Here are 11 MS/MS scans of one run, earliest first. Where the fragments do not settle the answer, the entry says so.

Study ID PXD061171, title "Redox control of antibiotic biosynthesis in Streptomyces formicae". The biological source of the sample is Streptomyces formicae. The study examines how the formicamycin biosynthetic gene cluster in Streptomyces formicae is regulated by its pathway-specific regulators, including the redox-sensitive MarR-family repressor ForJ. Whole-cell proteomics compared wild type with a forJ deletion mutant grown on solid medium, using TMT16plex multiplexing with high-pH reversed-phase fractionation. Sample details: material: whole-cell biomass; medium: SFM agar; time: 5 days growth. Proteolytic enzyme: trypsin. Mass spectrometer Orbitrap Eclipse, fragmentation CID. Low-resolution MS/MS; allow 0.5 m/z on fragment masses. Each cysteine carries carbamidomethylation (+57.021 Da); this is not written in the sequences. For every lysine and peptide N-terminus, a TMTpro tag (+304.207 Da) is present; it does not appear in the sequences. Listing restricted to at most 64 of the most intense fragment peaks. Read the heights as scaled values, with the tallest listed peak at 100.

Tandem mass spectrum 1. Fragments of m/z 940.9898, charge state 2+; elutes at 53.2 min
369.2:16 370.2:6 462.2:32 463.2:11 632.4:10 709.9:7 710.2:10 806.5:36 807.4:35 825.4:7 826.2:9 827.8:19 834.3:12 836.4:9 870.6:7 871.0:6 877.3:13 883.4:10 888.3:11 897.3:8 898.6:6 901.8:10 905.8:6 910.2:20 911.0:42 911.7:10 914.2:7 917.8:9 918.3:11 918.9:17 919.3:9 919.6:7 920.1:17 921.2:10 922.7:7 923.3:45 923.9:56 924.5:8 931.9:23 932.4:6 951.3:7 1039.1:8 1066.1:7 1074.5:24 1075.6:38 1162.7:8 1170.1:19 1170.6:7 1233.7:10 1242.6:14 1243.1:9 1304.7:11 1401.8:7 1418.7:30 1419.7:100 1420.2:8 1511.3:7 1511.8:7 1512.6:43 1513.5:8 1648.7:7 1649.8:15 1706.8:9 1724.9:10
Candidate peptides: no confident match
Neutral mass: 1879.965 Da

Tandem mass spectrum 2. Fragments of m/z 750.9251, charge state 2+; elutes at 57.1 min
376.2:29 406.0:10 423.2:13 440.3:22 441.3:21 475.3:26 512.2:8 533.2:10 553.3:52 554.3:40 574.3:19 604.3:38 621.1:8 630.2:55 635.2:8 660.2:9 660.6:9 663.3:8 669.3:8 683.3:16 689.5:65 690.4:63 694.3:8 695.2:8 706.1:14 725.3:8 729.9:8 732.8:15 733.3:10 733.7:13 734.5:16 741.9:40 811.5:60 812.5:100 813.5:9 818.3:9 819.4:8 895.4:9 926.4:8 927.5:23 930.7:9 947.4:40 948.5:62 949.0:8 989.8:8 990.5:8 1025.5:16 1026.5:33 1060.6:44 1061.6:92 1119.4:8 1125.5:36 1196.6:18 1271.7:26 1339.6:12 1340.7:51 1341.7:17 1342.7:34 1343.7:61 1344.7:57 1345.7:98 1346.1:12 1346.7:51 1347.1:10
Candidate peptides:
- AVVDEELPPAR as its M+1 isotope: 0.99
Chemical formula: C60[13C]7H111N15[15N]2O21 | Calculated monoisotopic mass: 1498.8316 Da | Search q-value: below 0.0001 | From protein: non-specific serine/threonine protein kinase (KY5_1593, A0A291Q4G6) | Neutral mass: 1499.836 Da (M+1 peak)
Ions assigned:
376.2 29 b1
406.0 10 unknown
423.2 13 y4-NH3
440.3 22 y4
441.3 21 unknown
475.3 26 b2
512.2 8 unknown
533.2 10 unknown
553.3 52 y5
554.3 40 unknown
574.3 19 b3
604.3 38 unknown
621.1 8 unknown
630.2 55 unknown
635.2 8 unknown
660.2 9 unknown
660.6 9 unknown
663.3 8 unknown
669.3 8 unknown
683.3 16 unknown
689.5 65 b4
690.4 63 unknown
694.3 8 unknown
695.2 8 unknown
706.1 14 unknown
725.3 8 unknown
729.9 8 unknown
732.8 15 unknown
733.3 10 unknown
733.7 13 unknown
734.5 16 unknown
741.9 40 unknown
811.5 60 y7
812.5 100 unknown
813.5 9 unknown
818.3 9 b5
819.4 8 unknown
895.4 9 unknown
926.4 8 y8
927.5 23 unknown
930.7 9 unknown
947.4 40 b6
948.5 62 unknown
949.0 8 unknown
989.8 8 unknown
990.5 8 unknown
1025.5 16 y9
1026.5 33 unknown
1060.6 44 b7
1061.6 92 unknown
1119.4 8 unknown
1125.5 36 unknown
1196.6 18 unknown
1271.7 26 unknown
1339.6 12 unknown
1340.7 51 unknown
1341.7 17 unknown
1342.7 34 unknown
1343.7 61 unknown
1344.7 57 unknown
1345.7 98 unknown
1346.1 12 unknown
1346.7 51 unknown
1347.1 10 unknown

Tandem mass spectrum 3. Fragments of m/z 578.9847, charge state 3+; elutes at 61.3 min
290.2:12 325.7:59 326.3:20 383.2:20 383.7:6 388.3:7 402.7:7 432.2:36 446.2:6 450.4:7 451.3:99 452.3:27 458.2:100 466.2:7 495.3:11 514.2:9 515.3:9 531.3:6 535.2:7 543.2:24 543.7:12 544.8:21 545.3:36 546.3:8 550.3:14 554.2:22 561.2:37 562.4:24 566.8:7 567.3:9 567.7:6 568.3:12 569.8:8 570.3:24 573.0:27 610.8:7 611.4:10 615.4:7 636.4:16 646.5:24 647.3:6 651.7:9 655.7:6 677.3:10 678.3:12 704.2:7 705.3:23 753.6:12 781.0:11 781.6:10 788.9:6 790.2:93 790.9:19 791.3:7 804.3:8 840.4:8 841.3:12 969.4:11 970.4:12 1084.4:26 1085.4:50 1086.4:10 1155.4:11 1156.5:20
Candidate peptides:
- DIDGVGQVTVDGVR as its M+1 isotope: 0.60
Neutral mass: 1733.932 Da (M+1 peak)
Ions assigned:
290.2 12 unknown
325.7 59 unknown
326.3 20 unknown
383.2 20 unknown
383.7 6 unknown
388.3 7 unknown
402.7 7 unknown
432.2 36 unknown
446.2 6 y4
450.4 7 unknown
451.3 99 unknown
452.3 27 unknown
458.2 100 unknown
466.2 7 unknown
495.3 11 b7^2
514.2 9 unknown
515.3 9 unknown
531.3 6 unknown
535.2 7 unknown
543.2 24 unknown
543.7 12 y11^2
544.8 21 b8^2
545.3 36 y5
546.3 8 y5 iso1
550.3 14 unknown
554.2 22 unknown
561.2 37 unknown
562.4 24 unknown
566.8 7 unknown
567.3 9 unknown
567.7 6 unknown
568.3 12 unknown
569.8 8 unknown
570.3 24 unknown
573.0 27 parent-H2O^3
610.8 7 unknown
611.4 10 unknown
615.4 7 unknown
636.4 16 unknown
646.5 24 y6
647.3 6 y6 iso1
651.7 9 unknown
655.7 6 unknown
677.3 10 unknown
678.3 12 unknown
704.2 7 unknown
705.3 23 b4
753.6 12 unknown
781.0 11 unknown
781.6 10 unknown
788.9 6 unknown
790.2 93 unknown
790.9 19 unknown
791.3 7 unknown
804.3 8 b5
840.4 8 unknown
841.3 12 unknown
969.4 11 unknown
970.4 12 unknown
1084.4 26 unknown
1085.4 50 unknown
1086.4 10 unknown
1155.4 11 unknown
1156.5 20 unknown

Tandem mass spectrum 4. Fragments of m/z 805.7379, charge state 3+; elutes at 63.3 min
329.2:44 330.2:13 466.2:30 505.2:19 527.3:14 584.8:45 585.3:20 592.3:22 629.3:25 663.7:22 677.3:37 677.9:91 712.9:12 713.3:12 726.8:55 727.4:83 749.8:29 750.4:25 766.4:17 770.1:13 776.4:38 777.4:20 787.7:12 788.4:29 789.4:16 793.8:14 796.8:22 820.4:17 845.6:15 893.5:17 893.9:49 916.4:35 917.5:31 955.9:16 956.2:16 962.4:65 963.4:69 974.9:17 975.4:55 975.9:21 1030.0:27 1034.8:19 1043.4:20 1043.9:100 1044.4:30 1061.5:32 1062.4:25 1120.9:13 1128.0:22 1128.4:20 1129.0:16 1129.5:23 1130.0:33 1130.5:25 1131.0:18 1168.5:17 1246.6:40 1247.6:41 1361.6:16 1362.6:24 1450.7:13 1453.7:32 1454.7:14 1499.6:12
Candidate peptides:
- AESPVQHDGQVWFYHPGR as its M+1 isotope: 0.85
- AESPVQHDGQ[Deamidated]VWFYHPGR: 0.15
The 1 Da shift has two readings: isotope or deamidation.
Chemical formula: C104[13C]7H157N29[15N]2O30 | Calculated monoisotopic mass: 2413.1888 Da | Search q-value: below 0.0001 | From protein: Secreted protein (KY5_1819c, A0A291Q5S1) | Neutral mass: 2414.192 Da (M+1 peak)
Ions assigned under the best match:
329.2 44 y3
330.2 13 unknown
466.2 30 y4
505.2 19 b2
527.3 14 b7^2
584.8 45 b8^2
585.3 20 unknown
592.3 22 b3
629.3 25 y5
663.7 22 unknown
677.3 37 b10^2
677.9 91 unknown
712.9 12 unknown
713.3 12 unknown
726.8 55 b11^2
727.4 83 unknown
749.8 29 y12^2
750.4 25 unknown
766.4 17 unknown
770.1 13 unknown
776.4 38 y6
777.4 20 y6 iso1
787.7 12 unknown
788.4 29 b5
789.4 16 b5 iso1
793.8 14 unknown
796.8 22 unknown
820.4 17 b12^2
845.6 15 unknown
893.5 17 unknown
893.9 49 b13^2
916.4 35 b6
917.5 31 unknown
955.9 16 y16^2
956.2 16 unknown
962.4 65 y7
963.4 69 unknown
974.9 17 unknown
975.4 55 b14^2
975.9 21 unknown
1030.0 27 unknown
1034.8 19 unknown
1043.4 20 unknown
1043.9 100 b15^2
1044.4 30 unknown
1061.5 32 y8
1062.4 25 y8 iso1
1120.9 13 b17^2
1128.0 22 unknown
1128.4 20 unknown
1129.0 16 unknown
1129.5 23 unknown
1130.0 33 unknown
1130.5 25 unknown
1131.0 18 unknown
1168.5 17 b8
1246.6 40 y10
1247.6 41 unknown
1361.6 16 y11
1362.6 24 unknown
1450.7 13 unknown
1453.7 32 unknown
1454.7 14 unknown
1499.6 12 unknown

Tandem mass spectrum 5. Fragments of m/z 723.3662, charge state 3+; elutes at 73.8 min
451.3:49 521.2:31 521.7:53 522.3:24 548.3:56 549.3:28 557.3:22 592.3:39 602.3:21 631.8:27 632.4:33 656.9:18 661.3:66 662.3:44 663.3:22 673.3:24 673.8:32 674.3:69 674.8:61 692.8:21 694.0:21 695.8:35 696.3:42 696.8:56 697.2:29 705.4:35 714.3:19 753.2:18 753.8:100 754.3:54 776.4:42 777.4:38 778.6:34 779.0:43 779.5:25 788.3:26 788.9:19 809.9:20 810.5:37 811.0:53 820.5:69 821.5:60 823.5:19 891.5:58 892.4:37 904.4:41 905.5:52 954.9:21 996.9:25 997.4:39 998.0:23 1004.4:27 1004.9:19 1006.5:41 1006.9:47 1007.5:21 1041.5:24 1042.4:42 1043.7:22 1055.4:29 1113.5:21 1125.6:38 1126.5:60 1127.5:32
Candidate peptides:
- ATDLDAYAHQDLPFER as its M+2 isotope: 0.80
- ATDLDAYAHQ[Deamidated]DLPFER as its M+1 isotope: 0.20
The 1 Da shift has two readings: isotope or deamidation.
From protein: Siderophore biosynthesis non-ribosomal peptide synthetase modules, Bacillibactin synthetase component F (KY5_0487c, A0A291Q1Y7) | Neutral mass: 2167.077 Da (M+2 peak)
Ions assigned under the best match:
451.3 49 y3
521.2 31 unknown
521.7 53 y8^2
522.3 24 unknown
548.3 56 y4
549.3 28 unknown
557.3 22 unknown
592.3 39 b3
602.3 21 unknown
631.8 27 b9^2
632.4 33 unknown
656.9 18 unknown
661.3 66 y5
662.3 44 unknown
663.3 22 unknown
673.3 24 unknown
673.8 32 unknown
674.3 69 y11^2
674.8 61 unknown
692.8 21 unknown
694.0 21 unknown
695.8 35 unknown
696.3 42 b10^2
696.8 56 unknown
697.2 29 unknown
705.4 35 b4
714.3 19 unknown
753.2 18 unknown
753.8 100 b11^2
754.3 54 unknown
776.4 42 y6
777.4 38 unknown
778.6 34 unknown
779.0 43 unknown
779.5 25 unknown
788.3 26 y13^2
788.9 19 unknown
809.9 20 b12^2
810.5 37 unknown
811.0 53 unknown
820.5 69 b5
821.5 60 unknown
823.5 19 unknown
891.5 58 b6
892.4 37 b6 iso1
904.4 41 y7
905.5 52 unknown
954.9 21 unknown
996.9 25 b15^2
997.4 39 unknown
998.0 23 unknown
1004.4 27 unknown
1004.9 19 unknown
1006.5 41 unknown
1006.9 47 unknown
1007.5 21 unknown
1041.5 24 y8
1042.4 42 unknown
1043.7 22 unknown
1055.4 29 unknown
1113.5 21 unknown
1125.6 38 b8
1126.5 60 unknown
1127.5 32 unknown

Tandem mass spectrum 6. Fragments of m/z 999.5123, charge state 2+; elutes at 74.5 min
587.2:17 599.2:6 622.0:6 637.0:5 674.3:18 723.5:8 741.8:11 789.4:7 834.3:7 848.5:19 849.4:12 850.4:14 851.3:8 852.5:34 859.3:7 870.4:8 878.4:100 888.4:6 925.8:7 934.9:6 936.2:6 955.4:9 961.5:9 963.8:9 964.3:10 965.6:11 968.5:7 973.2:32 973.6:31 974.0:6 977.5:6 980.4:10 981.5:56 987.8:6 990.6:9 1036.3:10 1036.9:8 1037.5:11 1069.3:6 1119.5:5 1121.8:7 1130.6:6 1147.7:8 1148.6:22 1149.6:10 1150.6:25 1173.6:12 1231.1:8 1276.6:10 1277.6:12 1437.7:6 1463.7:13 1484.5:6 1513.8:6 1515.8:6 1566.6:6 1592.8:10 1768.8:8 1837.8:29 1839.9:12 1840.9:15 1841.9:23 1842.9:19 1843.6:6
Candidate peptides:
- TESVEWLGTEEGLSR as its M+1 isotope: 0.80
Neutral mass: 1997.010 Da (M+1 peak)
Ions assigned:
587.2 17 unknown
599.2 6 unknown
622.0 6 unknown
637.0 5 unknown
674.3 18 unknown
723.5 8 unknown
741.8 11 unknown
789.4 7 unknown
834.3 7 unknown
848.5 19 y8
849.4 12 y8 iso1
850.4 14 b5
851.3 8 b5 iso1
852.5 34 unknown
859.3 7 unknown
870.4 8 unknown
878.4 100 unknown
888.4 6 unknown
925.8 7 unknown
934.9 6 unknown
936.2 6 unknown
955.4 9 unknown
961.5 9 y9
963.8 9 unknown
964.3 10 unknown
965.6 11 unknown
968.5 7 unknown
973.2 32 unknown
973.6 31 unknown
974.0 6 unknown
977.5 6 unknown
980.4 10 unknown
981.5 56 unknown
987.8 6 unknown
990.6 9 unknown
1036.3 10 b6
1036.9 8 unknown
1037.5 11 unknown
1069.3 6 unknown
1119.5 5 unknown
1121.8 7 unknown
1130.6 6 y10-NH3
1147.7 8 y10
1148.6 22 unknown
1149.6 10 unknown
1150.6 25 unknown
1173.6 12 unknown
1231.1 8 unknown
1276.6 10 y11
1277.6 12 unknown
1437.7 6 unknown
1463.7 13 unknown
1484.5 6 unknown
1513.8 6 unknown
1515.8 6 unknown
1566.6 6 unknown
1592.8 10 unknown
1768.8 8 unknown
1837.8 29 unknown
1839.9 12 unknown
1840.9 15 unknown
1841.9 23 unknown
1842.9 19 unknown
1843.6 6 unknown

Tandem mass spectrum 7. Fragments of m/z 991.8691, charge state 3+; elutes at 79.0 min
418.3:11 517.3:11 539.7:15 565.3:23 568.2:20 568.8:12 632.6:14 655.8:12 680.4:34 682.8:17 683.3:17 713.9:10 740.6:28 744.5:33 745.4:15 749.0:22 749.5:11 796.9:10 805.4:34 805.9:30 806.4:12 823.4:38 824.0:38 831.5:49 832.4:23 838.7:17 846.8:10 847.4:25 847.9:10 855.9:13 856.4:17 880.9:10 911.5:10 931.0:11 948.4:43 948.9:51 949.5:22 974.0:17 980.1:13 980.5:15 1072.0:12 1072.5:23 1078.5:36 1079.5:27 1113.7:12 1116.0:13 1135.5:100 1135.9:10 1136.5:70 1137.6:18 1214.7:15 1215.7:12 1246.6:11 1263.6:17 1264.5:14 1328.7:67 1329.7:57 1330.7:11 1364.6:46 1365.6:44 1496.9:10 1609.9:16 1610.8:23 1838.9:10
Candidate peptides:
- LVQVSPANTNPALTQGPDWN[Deamidated]GGK: 0.98
Chemical formula: C119[13C]14H211N31[15N]4O41 | Calculated monoisotopic mass: 2972.5853 Da | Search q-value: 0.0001 | From protein: Branched-chain amino acid ABC transporter, amino acid-binding protein (KY5_1964, A0A291Q5U5) | Neutral mass: 2972.585 Da
Ions assigned:
418.3 11 b1
517.3 11 b2
539.7 15 y7^2
565.3 23 y3
568.2 20 y8^2
568.8 12 unknown
632.6 14 y9^2
655.8 12 unknown
680.4 34 y4
682.8 17 y10^2
683.3 17 unknown
713.9 10 unknown
740.6 28 unknown
744.5 33 b4
745.4 15 b4 iso1
749.0 22 b12^2
749.5 11 unknown
796.9 10 unknown
805.4 34 b13^2
805.9 30 unknown
806.4 12 unknown
823.4 38 y13^2
824.0 38 unknown
831.5 49 b5
832.4 23 b5 iso1
838.7 17 unknown
846.8 10 unknown
847.4 25 unknown
847.9 10 unknown
855.9 13 unknown
856.4 17 b14^2
880.9 10 y14^2
911.5 10 unknown
931.0 11 y15^2
948.4 43 unknown
948.9 51 b16^2
949.5 22 unknown
974.0 17 unknown
980.1 13 unknown
980.5 15 unknown
1072.0 12 y18^2
1072.5 23 unknown
1078.5 36 y7
1079.5 27 y7 iso1
1113.7 12 b8
1116.0 13 y19^2
1135.5 100 y8
1135.9 10 unknown
1136.5 70 unknown
1137.6 18 unknown
1214.7 15 b9
1215.7 12 b9 iso1
1246.6 11 y9-NH3
1263.6 17 y9
1264.5 14 y9 iso1
1328.7 67 b10
1329.7 57 b10 iso1
1330.7 11 unknown
1364.6 46 y10
1365.6 44 y10 iso1
1496.9 10 b12
1609.9 16 b13
1610.8 23 unknown
1838.9 10 b15

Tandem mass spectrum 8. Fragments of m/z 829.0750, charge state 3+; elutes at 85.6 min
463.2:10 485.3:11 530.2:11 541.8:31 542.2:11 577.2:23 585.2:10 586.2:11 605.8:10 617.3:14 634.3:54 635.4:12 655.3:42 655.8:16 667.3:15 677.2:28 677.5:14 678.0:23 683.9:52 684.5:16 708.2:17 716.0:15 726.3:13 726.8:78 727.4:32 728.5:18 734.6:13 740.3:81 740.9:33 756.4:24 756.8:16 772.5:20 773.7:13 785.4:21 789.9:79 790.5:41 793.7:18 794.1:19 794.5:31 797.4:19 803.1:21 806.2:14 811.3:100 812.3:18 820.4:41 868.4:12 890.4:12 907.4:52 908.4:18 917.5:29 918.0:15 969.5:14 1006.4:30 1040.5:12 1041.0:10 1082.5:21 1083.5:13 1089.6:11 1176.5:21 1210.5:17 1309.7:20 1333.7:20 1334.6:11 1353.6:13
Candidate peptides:
- DEAGEYIQVGIVSWGNGCAR: 0.99
Chemical formula: C101[13C]7H166N28[15N]2O35S | Calculated monoisotopic mass: 2484.2028 Da | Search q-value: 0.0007 | From protein: Trypsin-like protease (KY5_1984c, A0A291Q5W9) | Neutral mass: 2484.203 Da
Ions assigned:
463.2 10 y4
485.3 11 unknown
530.2 11 unknown
541.8 31 b7^2
542.2 11 unknown
577.2 23 y5
585.2 10 unknown
586.2 11 unknown
605.8 10 unknown
617.3 14 unknown
634.3 54 y6
635.4 12 y6 iso1
655.3 42 b9^2
655.8 16 unknown
667.3 15 unknown
677.2 28 unknown
677.5 14 unknown
678.0 23 unknown
683.9 52 b10^2
684.5 16 unknown
708.2 17 unknown
716.0 15 unknown
726.3 13 unknown
726.8 78 unknown
727.4 32 unknown
728.5 18 unknown
734.6 13 unknown
740.3 81 b11^2
740.9 33 unknown
756.4 24 unknown
756.8 16 unknown
772.5 20 unknown
773.7 13 unknown
785.4 21 unknown
789.9 79 b12^2
790.5 41 unknown
793.7 18 unknown
794.1 19 unknown
794.5 31 unknown
797.4 19 unknown
803.1 21 unknown
806.2 14 unknown
811.3 100 unknown
812.3 18 unknown
820.4 41 y7
868.4 12 unknown
890.4 12 y8-NH3
907.4 52 y8
908.4 18 y8 iso1
917.5 29 b14-H2O^2
918.0 15 unknown
969.5 14 b6
1006.4 30 y9
1040.5 12 b17^2
1041.0 10 unknown
1082.5 21 b7
1083.5 13 b7 iso1
1089.6 11 unknown
1176.5 21 y11
1210.5 17 b8
1309.7 20 b9
1333.7 20 unknown
1334.6 11 unknown
1353.6 13 unknown

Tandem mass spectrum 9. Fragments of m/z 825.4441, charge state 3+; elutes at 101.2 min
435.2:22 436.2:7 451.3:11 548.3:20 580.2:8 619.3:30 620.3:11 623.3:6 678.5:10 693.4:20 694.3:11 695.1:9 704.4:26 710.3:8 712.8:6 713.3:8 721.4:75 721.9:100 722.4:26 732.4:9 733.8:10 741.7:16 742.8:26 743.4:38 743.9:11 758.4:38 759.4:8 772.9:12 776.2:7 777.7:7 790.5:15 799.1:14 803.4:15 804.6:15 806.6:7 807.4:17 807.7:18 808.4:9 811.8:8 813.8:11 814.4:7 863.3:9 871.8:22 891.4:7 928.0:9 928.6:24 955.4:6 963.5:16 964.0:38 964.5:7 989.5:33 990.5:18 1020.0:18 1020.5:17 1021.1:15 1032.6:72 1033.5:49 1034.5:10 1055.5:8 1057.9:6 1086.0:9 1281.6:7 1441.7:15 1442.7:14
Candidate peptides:
- AM[Oxidation]GIEPLPQNLGEAIALMER as its M+1 isotope: 0.95
Chemical formula: C101[13C]7H182N26[15N]2O33S2 | Calculated monoisotopic mass: 2472.3041 Da | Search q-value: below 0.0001 | From protein: Glutamine synthetase type I (KY5_2234c, A0A291Q6M2) | Neutral mass: 2473.310 Da (M+1 peak)
Ions assigned:
435.2 22 y3
436.2 7 y3 iso1
451.3 11 unknown
548.3 20 y4
580.2 8 b3
619.3 30 y5
620.3 11 y5 iso1
623.3 6 unknown
678.5 10 unknown
693.4 20 b4
694.3 11 b4 iso1
695.1 9 unknown
704.4 26 unknown
710.3 8 unknown
712.8 6 unknown
713.3 8 unknown
721.4 75 y13^2
721.9 100 unknown
722.4 26 unknown
732.4 9 y6
733.8 10 unknown
741.7 16 unknown
742.8 26 unknown
743.4 38 b11^2
743.9 11 unknown
758.4 38 unknown
759.4 8 unknown
772.9 12 unknown
776.2 7 unknown
777.7 7 unknown
790.5 15 unknown
799.1 14 unknown
803.4 15 y7
804.6 15 unknown
806.6 7 unknown
807.4 17 unknown
807.7 18 unknown
808.4 9 unknown
811.8 8 unknown
813.8 11 unknown
814.4 7 unknown
863.3 9 unknown
871.8 22 unknown
891.4 7 unknown
928.0 9 b15^2
928.6 24 unknown
955.4 6 unknown
963.5 16 unknown
964.0 38 b16^2
964.5 7 unknown
989.5 33 y9
990.5 18 y9 iso1
1020.0 18 b17^2
1020.5 17 unknown
1021.1 15 unknown
1032.6 72 b7
1033.5 49 b7 iso1
1034.5 10 unknown
1055.5 8 unknown
1057.9 6 unknown
1086.0 9 unknown
1281.6 7 unknown
1441.7 15 y13
1442.7 14 y13 iso1

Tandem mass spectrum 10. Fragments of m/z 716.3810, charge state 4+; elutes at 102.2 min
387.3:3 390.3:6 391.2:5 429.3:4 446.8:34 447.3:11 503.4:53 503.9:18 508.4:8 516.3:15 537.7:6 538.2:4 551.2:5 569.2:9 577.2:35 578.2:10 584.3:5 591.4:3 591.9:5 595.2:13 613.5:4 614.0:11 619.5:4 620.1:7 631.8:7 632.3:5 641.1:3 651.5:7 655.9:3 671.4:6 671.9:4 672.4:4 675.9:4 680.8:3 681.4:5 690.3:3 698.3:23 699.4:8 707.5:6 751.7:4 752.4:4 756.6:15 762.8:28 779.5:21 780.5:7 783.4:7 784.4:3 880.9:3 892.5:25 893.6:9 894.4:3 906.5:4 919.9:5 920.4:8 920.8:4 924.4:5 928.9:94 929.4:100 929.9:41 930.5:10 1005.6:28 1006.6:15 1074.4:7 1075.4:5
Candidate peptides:
- FVVELIPGTVEQGNPADTLWTDR as its M+1 isotope: 0.99
Chemical formula: C123[13C]7H202N30[15N]2O40 | Calculated monoisotopic mass: 2860.4932 Da | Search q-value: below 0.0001 | From protein: Lipoprotein (KY5_1924c, A0A291Q5Q7) | Neutral mass: 2861.495 Da (M+1 peak)
Ions assigned:
387.3 3 unknown
390.3 6 unknown
391.2 5 unknown
429.3 4 unknown
446.8 34 b5^2
447.3 11 unknown
503.4 53 b6^2
503.9 18 unknown
508.4 8 unknown
516.3 15 unknown
537.7 6 unknown
538.2 4 unknown
551.2 5 b2
569.2 9 unknown
577.2 35 y4
578.2 10 y4 iso1
584.3 5 unknown
591.4 3 unknown
591.9 5 unknown
595.2 13 y10^2
613.5 4 unknown
614.0 11 unknown
619.5 4 unknown
620.1 7 unknown
631.8 7 unknown
632.3 5 unknown
641.1 3 unknown
651.5 7 unknown
655.9 3 unknown
671.4 6 unknown
671.9 4 unknown
672.4 4 unknown
675.9 4 unknown
680.8 3 unknown
681.4 5 unknown
690.3 3 y5
698.3 23 unknown
699.4 8 unknown
707.5 6 unknown
751.7 4 unknown
752.4 4 unknown
756.6 15 unknown
762.8 28 unknown
779.5 21 b4
780.5 7 b4 iso1
783.4 7 unknown
784.4 3 unknown
880.9 3 unknown
892.5 25 b5
893.6 9 b5 iso1
894.4 3 unknown
906.5 4 y7
919.9 5 unknown
920.4 8 unknown
920.8 4 unknown
924.4 5 unknown
928.9 94 unknown
929.4 100 y17^2
929.9 41 unknown
930.5 10 unknown
1005.6 28 b6
1006.6 15 b6 iso1
1074.4 7 y9
1075.4 5 y9 iso1

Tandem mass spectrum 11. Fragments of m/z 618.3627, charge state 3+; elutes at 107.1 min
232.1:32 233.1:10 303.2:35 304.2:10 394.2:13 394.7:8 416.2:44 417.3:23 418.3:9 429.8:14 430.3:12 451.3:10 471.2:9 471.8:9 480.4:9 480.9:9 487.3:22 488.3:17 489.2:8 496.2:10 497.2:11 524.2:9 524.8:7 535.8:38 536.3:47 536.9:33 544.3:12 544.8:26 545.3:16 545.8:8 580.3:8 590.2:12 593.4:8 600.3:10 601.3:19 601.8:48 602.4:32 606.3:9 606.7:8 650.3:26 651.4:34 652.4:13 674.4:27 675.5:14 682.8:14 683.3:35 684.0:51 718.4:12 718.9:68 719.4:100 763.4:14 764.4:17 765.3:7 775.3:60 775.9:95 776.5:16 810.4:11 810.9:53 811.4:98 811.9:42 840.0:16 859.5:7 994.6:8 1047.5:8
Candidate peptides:
- GIAGALATELYAIAGR as its M+2 isotope: 0.90
Chemical formula: C77[13C]7H140N20[15N]2O24 | Calculated monoisotopic mass: 1850.0586 Da | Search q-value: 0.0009 | From protein: N-acetyltransferase domain-containing protein (KY5_7360, A0A291QLD6) | Neutral mass: 1852.066 Da (M+2 peak)
Ions assigned:
232.1 32 y2
233.1 10 unknown
303.2 35 y3
304.2 10 unknown
394.2 13 unknown
394.7 8 unknown
416.2 44 y4
417.3 23 unknown
418.3 9 unknown
429.8 14 unknown
430.3 12 unknown
451.3 10 unknown
471.2 9 b8-H2O^2
471.8 9 unknown
480.4 9 b8^2
480.9 9 unknown
487.3 22 y5
488.3 17 unknown
489.2 8 unknown
496.2 10 unknown
497.2 11 y9^2
524.2 9 unknown
524.8 7 unknown
535.8 38 b9-H2O^2
536.3 47 unknown
536.9 33 unknown
544.3 12 unknown
544.8 26 b9^2
545.3 16 unknown
545.8 8 unknown
580.3 8 y11-H2O^2
590.2 12 unknown
593.4 8 unknown
600.3 10 unknown
601.3 19 unknown
601.8 48 b10^2
602.4 32 unknown
606.3 9 unknown
606.7 8 unknown
650.3 26 y6
651.4 34 unknown
652.4 13 unknown
674.4 27 b5
675.5 14 b5 iso1
682.8 14 unknown
683.3 35 b11^2
684.0 51 unknown
718.4 12 unknown
718.9 68 b12^2
719.4 100 unknown
763.4 14 y7
764.4 17 unknown
765.3 7 unknown
775.3 60 b13^2
775.9 95 unknown
776.5 16 unknown
810.4 11 unknown
810.9 53 b14^2
811.4 98 unknown
811.9 42 unknown
840.0 16 unknown
859.5 7 unknown
994.6 8 unknown
1047.5 8 y10-NH3